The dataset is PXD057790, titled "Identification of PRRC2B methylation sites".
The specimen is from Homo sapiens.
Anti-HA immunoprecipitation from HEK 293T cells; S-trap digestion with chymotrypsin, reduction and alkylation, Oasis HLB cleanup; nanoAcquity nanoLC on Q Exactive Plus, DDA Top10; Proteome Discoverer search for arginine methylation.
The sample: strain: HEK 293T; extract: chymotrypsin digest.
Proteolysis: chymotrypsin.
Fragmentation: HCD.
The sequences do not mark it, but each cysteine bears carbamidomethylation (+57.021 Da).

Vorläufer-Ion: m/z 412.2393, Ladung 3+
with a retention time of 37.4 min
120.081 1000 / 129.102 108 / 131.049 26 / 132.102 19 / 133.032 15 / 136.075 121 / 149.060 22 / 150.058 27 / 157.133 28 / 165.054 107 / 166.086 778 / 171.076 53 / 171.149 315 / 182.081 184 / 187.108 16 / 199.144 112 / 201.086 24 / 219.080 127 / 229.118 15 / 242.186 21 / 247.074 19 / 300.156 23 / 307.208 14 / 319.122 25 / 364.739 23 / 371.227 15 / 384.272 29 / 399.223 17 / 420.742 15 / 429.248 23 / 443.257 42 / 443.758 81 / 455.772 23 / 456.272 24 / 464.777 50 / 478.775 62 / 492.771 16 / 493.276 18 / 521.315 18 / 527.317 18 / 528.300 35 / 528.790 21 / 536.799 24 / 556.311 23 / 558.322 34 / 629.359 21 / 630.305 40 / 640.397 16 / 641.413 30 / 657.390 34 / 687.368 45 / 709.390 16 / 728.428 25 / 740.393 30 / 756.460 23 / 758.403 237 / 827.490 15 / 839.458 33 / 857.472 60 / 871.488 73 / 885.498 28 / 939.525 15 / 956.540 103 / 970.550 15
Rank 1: VVKKSDVEAIF
Confidence: high
Mods: none | Chemical formula: C57H95N13O17 | Calculated mass: 1233.6969 Da | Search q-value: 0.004 | Measured neutral mass: 1233.696 Da | Order not shown by the fragments: K3-D6
Peak labels: F immonium at 120.081, y1 at 166.086, a2 at 171.149, b2 at 199.144, b9 at 956.540, b9²⁺ at 478.775, b8²⁺ at 443.257, b6 at 657.390, b8 at 885.498, internal EA at 201.086, internal VEA at 300.156, b7 at 756.460, internal VE at 229.118